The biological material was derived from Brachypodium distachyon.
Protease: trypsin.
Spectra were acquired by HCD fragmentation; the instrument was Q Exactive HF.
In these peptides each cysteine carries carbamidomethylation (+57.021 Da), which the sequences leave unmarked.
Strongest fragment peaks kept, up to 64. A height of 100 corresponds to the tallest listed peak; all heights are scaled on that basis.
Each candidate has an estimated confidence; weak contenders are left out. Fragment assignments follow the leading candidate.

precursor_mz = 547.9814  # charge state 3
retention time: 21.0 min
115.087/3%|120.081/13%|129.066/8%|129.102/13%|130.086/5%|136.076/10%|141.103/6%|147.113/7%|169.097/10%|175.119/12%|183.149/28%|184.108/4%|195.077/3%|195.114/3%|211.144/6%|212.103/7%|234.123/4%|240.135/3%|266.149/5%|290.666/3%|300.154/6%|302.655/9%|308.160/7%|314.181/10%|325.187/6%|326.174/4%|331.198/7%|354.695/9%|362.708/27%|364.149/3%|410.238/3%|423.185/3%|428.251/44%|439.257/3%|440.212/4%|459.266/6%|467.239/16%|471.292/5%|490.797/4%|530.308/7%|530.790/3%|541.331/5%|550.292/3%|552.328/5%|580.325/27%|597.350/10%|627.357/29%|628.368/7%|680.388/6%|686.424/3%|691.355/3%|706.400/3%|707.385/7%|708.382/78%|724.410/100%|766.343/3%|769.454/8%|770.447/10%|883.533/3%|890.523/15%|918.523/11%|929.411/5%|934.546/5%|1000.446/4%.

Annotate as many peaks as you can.
175.119 (y1 +R); 459.266 (y5); 530.308 (y6 +A); 627.357 (y7 +P); 314.181 (y7²⁺); 724.410 (y8 +P); 362.708 (y8²⁺); 934.546 (y10 +PL); 467.239 (b3 +RFY); 234.123 (b3²⁺); 580.325 (b4 +L); 290.666 (b4²⁺); 708.382 (b5 +Q); 354.695 (b5²⁺); 918.523 (b7 +PL); 707.385 (y8-NH3); 691.355 (b5-NH3); 552.328 (a4); 680.388 (a5); 890.523 (a7); 141.103 (int PA-CO); 169.097 (int PA); 183.149 (int PL-CO); 195.114 (int PP); 211.144 (int PL); 240.135 (int PAA); 266.149 (int PPA); 120.081 (imm(F)); 136.076 (imm(Y))

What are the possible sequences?
RFYLQPLPPAAAAAR, probability 99%

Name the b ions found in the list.
b3, b4, b5 and b7.

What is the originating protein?
Uncharacterized protein (BRADI_1g25430v3, A0A2K2DL14), residues 157 to 171.